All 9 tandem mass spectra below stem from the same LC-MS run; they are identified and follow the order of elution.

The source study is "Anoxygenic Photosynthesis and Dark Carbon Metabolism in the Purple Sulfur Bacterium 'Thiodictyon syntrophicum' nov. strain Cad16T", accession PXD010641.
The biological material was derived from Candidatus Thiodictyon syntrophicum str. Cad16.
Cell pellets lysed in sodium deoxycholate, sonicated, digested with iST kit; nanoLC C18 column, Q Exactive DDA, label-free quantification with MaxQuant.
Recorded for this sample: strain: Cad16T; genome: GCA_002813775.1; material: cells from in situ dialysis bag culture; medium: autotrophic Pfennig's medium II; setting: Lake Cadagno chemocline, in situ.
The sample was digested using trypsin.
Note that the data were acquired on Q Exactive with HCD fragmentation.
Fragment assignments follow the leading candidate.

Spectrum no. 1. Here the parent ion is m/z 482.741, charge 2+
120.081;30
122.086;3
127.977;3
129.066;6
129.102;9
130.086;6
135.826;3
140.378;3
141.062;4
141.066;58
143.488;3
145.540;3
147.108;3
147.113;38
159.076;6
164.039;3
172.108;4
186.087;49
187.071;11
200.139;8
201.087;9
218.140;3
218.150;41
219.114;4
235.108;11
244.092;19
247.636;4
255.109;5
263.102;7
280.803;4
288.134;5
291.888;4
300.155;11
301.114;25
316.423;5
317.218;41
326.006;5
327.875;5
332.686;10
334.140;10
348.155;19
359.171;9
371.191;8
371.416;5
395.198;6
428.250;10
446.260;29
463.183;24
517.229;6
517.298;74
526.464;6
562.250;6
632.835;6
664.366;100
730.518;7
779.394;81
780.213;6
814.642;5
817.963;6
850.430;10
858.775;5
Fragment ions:
- y1, 147.113
- y2, 218.150
- y3, 317.218
- y4, 446.260
- y5, 517.298
- y6, 664.366
- y6 2+, 332.686
- y7, 779.394
- y8, 850.430
- b3, 186.087
- b4, 301.114
- y1-H2O, 129.102
- y1-NH3, 130.086
- y2-H2O, 200.139
- y4-H2O, 428.250
- internal GA, 129.066
- internal AD-CO, 159.076
- internal AD, 187.071
- internal AE, 201.087
- internal FA, 219.114
- internal DF-CO, 235.108
- internal GAD, 244.092
- internal DF, 263.102
- internal AEV, 300.155
- internal ADF, 334.140
- internal FAE, 348.155
- internal AEVA, 371.191
- internal DFAE, 463.183
- imm F, 120.081
Ranked matches:
1. GGADFAEVAK, probability 0.99
Theoretical neutral mass: 963.4662 Da
Bonds covered: 8 of 9
Source protein: peptidylprolyl isomerase (THSYN_23070, A0A2K8UH35)
Organism: Candidatus Thiodictyon

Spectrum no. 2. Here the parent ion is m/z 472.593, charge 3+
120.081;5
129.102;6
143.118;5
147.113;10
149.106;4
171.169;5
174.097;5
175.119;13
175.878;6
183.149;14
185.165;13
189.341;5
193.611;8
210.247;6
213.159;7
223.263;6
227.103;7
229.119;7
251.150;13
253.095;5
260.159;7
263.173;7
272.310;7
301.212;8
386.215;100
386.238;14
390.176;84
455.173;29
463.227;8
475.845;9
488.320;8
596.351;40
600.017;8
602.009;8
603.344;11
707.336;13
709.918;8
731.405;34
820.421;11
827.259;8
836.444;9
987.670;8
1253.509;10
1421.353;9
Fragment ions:
- y1, 175.119
- y4, 386.215
- y4 2+, 193.611
- y6, 596.351
- b2, 251.150
- b6, 707.336
- b7, 820.421
- b4-H2O, 463.227
Ranked matches:
1. LHTEPELPIPGGR, probability 0.90
Theoretical neutral mass: 1414.7569 Da
Bonds covered: 5 of 12
Source protein: Alanine--tRNA ligase (alaS, A0A2K8UFT4)
Organism: Candidatus Thiodictyon

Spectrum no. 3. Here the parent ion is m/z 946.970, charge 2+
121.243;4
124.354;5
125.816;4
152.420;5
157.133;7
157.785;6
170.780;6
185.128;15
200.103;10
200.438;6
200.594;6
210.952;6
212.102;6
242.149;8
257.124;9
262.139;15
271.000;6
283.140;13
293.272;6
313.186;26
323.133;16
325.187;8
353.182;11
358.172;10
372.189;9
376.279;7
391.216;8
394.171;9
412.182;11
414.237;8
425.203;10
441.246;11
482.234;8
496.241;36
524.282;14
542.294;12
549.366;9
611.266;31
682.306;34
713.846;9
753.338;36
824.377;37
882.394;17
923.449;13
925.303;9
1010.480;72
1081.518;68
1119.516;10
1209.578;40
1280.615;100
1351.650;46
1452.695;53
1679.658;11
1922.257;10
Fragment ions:
- y2, 262.139
- y3, 425.203
- y4, 496.241
- y5, 611.266
- y6, 682.306
- y7, 753.338
- y8, 824.377
- y9, 923.449
- y10, 1010.480
- y11, 1081.518
- y12, 1209.578
- y13, 1280.615
- y14, 1351.650
- y15, 1452.695
- b2, 185.128
- b3, 313.186
- b5, 441.246
- b6, 542.294
- b4-NH3, 353.182
- b6-H2O, 524.282
- a2, 157.133
- internal AQ, 200.103
- internal VAA, 242.149
- internal AQG, 257.124
- internal QGAT, 358.172
- internal TAAQ, 372.189
Ranked matches:
1. LAQGATAAQASVAAADAYDK, probability 0.99
Theoretical neutral mass: 1891.9276 Da
Bonds covered: 16 of 19
Source protein: Porin domain-containing protein (THSYN_28225, A0A2K8UHC5)
Organism: Candidatus Thiodictyon

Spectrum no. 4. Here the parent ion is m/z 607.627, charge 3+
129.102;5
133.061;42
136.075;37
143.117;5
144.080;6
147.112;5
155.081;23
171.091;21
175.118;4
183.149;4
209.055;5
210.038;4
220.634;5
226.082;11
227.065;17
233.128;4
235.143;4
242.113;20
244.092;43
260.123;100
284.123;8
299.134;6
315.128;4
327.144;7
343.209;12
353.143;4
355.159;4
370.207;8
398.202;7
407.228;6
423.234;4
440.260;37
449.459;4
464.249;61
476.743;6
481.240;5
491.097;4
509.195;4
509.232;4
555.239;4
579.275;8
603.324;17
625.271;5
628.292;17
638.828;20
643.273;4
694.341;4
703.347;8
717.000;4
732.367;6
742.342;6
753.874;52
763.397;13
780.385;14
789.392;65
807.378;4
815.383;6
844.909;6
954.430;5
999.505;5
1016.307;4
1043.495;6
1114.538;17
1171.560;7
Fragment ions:
- y1, 147.112
- y3, 407.228
- y4, 464.249
- y5, 579.275
- y7, 763.397
- y11 2+, 638.828
- y12 2+, 703.347
- y13 2+, 753.874
- y14 2+, 789.392
- b2, 244.092
- b3, 315.128
- y1-H2O, 129.102
- y12-H2O 2+, 694.341
- y14-H2O 2+, 780.385
- y15-NH3 2+, 844.909
- b2-H2O, 226.082
- b2-NH3, 227.065
- internal GP, 155.081
- imm Y, 136.075
Ranked matches:
1. DQATEERLDALDGPYK, probability 0.99
Theoretical neutral mass: 1819.8588 Da
Bonds covered: 9 of 15
Source protein: Succinate dehydrogenase iron-sulfur subunit (sdhB, A0A2K8U5J3)
Organism: Candidatus Thiodictyon

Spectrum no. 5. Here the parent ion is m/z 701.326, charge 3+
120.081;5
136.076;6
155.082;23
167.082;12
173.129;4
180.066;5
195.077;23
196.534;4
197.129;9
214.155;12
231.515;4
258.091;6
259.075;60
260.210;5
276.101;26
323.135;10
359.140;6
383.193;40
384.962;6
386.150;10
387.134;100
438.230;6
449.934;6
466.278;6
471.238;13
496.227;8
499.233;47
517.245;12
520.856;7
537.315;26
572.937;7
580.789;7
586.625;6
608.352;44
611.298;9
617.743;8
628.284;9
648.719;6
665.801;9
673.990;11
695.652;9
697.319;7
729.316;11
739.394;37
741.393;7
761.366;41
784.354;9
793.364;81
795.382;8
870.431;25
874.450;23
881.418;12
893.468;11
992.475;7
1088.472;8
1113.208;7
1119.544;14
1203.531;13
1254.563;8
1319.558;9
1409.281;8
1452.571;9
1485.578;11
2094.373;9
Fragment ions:
- y3, 466.278
- y4, 537.315
- y5, 608.352
- y6, 739.394
- y7, 870.431
- y8 2+, 471.238
- y10, 1203.531
- y14 2+, 793.364
- b2, 276.101
- b4, 517.245
- y11-CH4SO, 1254.563
- y14-CH4SO 2+, 761.366
- y14-H2O 2+, 784.354
- b2-H2O, 258.091
- b2-NH3, 259.075
- b3-H2O, 386.150
- b3-NH3, 387.134
- b4-H2O, 499.233
- b8-H2O, 881.418
- p-NH3 3+, 695.652
- internal PG, 155.082
- internal PGLD, 383.193
- imm Y, 136.076
Ranked matches:
1. QM(ox)QIPGLDM(ox)DAMMAAYRK, probability 0.99
Theoretical neutral mass: 2100.9465 Da
Bonds covered: 9 of 17
Source protein: Phasin domain-containing protein (THSYN_06765, A0A2K8U534)
Organism: Candidatus Thiodictyon

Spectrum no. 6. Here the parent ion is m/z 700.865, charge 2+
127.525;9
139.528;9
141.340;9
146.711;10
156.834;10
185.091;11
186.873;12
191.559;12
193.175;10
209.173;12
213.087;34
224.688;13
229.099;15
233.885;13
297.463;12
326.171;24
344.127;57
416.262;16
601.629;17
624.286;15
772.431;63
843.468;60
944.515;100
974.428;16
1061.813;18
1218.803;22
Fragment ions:
- y4, 416.262
- y8, 772.431
- y9, 843.468
- y10, 944.515
- b2, 229.099
- b3, 344.127
- internal PD-CO, 185.091
- internal PD, 213.087
- internal PDL, 326.171
Ranked matches:
1. MPDLTAAGLDAAVR, probability 0.90
Theoretical neutral mass: 1399.7129 Da
Bonds covered: 6 of 13
Source protein: Large ribosomal subunit protein uL11 (rplK, A0A2K8U512)
Organism: Candidatus Thiodictyon

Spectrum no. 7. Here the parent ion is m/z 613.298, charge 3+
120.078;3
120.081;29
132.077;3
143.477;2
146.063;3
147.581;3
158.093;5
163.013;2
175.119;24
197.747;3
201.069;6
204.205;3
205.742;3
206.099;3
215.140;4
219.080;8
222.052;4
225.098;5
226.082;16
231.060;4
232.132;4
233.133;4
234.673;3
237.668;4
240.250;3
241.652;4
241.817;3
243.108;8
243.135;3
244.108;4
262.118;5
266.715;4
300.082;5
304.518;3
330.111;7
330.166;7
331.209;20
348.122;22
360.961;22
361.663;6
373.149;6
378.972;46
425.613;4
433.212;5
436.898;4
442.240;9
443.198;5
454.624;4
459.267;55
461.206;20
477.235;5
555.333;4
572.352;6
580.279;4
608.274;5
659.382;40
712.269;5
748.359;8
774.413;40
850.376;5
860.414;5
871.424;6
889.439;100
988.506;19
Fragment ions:
- y1, 175.119
- y3, 331.209
- y4, 459.267
- y5, 572.352
- y6, 659.382
- y7, 774.413
- y8, 889.439
- y9, 988.506
- b2, 219.080
- b3, 348.122
- b4, 461.206
- b5, 608.274
- b7, 850.376
- y1-NH3, 158.093
- y4-NH3, 442.240
- y8-H2O, 871.424
- b2-H2O, 201.069
- b3-H2O, 330.111
- b4-H2O, 443.198
- a4, 433.212
- a5, 580.279
- internal EL-CO, 215.140
- internal DD, 231.060
- internal NQ, 243.108
- internal EL, 243.135
- internal FN, 262.118
- internal SEL, 330.166
- internal SELF, 477.235
- imm F, 120.081
Ranked matches:
1. MSELFNQVDDSIQGVR, probability 0.99
Theoretical neutral mass: 1836.8676 Da
Bonds covered: 12 of 15
Source protein: Iron-sulfur cluster assembly accessory protein (THSYN_03845, A0A2K8U3L8)
Organism: Candidatus Thiodictyon

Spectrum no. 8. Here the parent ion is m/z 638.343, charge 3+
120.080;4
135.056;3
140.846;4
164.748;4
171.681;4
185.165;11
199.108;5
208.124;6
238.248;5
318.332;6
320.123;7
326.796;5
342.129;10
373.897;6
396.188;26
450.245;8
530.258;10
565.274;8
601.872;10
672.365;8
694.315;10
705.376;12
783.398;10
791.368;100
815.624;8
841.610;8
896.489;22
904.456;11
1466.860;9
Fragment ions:
- y3, 450.245
- y4, 565.274
- y5, 694.315
- y6, 791.368
- y6 2+, 396.188
- y7, 904.456
- b9, 783.398
- b10, 896.489
- a2, 185.165
- internal PED, 342.129
- imm F, 120.080
Ranked matches:
1. LVGEGAGAQLLIPEDFQR, probability 0.90
Theoretical neutral mass: 1912.0054 Da
Bonds covered: 7 of 17
Source protein: Outer membrane protein assembly factor BamC (THSYN_24400, A0A2K8UHA3)
Organism: Candidatus Thiodictyon

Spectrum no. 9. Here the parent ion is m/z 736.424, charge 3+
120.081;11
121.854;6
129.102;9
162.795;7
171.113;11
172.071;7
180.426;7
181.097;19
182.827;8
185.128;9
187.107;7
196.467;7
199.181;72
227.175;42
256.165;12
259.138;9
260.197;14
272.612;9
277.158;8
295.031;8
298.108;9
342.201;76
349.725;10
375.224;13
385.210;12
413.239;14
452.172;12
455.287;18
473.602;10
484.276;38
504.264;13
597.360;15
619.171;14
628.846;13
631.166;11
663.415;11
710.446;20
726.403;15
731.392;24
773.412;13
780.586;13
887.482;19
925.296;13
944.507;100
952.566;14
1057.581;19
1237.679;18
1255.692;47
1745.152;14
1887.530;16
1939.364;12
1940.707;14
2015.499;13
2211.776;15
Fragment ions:
- y2, 260.197
- y3, 375.224
- y4, 504.264
- y6, 731.392
- y8, 887.482
- y9, 944.507
- y10, 1057.581
- y12, 1255.692
- b2, 227.175
- b3, 342.201
- b4, 455.287
- b7, 710.446
- b9, 952.566
- y1-H2O, 129.102
- y12-H2O, 1237.679
- a2, 199.181
- internal LG, 171.113
- internal IA, 185.128
- internal IAA, 256.165
- internal AALE, 385.210
- internal DIIA, 413.239
Ranked matches:
1. LIDIIAALEPTLGGVNLEDIK, probability 0.99
Theoretical neutral mass: 2206.2461 Da
Bonds covered: 12 of 20
Source protein: NADP-dependent malic enzyme (THSYN_19390, A0A2K8UBD7)
Organism: Candidatus Thiodictyon